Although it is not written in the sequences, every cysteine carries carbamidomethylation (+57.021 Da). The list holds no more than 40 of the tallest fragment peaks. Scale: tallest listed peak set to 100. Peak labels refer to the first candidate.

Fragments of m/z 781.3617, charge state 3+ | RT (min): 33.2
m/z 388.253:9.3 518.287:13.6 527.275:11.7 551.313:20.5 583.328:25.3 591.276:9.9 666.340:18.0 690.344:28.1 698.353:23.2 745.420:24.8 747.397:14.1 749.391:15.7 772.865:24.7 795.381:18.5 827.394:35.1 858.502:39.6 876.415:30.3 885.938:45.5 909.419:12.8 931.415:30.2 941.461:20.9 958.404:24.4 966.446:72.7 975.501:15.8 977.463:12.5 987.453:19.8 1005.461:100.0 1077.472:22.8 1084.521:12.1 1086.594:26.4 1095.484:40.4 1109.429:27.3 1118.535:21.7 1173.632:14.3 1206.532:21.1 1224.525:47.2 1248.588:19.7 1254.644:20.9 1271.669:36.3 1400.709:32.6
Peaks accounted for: 1005.461: b8; 966.446: y9; 1224.525: y11; 1095.484: y10; 876.415: b7; 690.344: b6; 1077.472: y10-H2O; 1118.535: b9; 941.461: b8-CH4SO; 551.313: y5; 987.453: b8-H2O; 795.381: y7; 666.340: y6; 909.419: y8; 977.463: a8; 527.275: b5-CH4SO; 591.276: b5; 388.253: y4
Sequence: DKSIM[Oxidation]VWEIEEGNEDYAVAK 99%
Mods: oxidation on M5
Formula: C102H156N24O37S
Calculated monoisotopic mass: 2341.0784 Da
Error: -6.5 ppm
Share of listed intensity explained: 49%
Bond coverage: 12 of 19
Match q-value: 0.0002
From protein: Guanine nucleotide-binding protein subunit beta-like protein (PPAR00522_LOCUS1000, A0A7S0UK89)
Residues: 38-57

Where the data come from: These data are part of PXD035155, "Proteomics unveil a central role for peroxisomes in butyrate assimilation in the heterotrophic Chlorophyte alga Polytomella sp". Organism(s): Polytomella sp. SAG 198.80. Sample conditions: strain: SAG 198.80; material: cells; medium: HAP medium with acetate (1 gC/L); time: exponential growth phase. Digest: trypsin. Instrument: Q Exactive HF.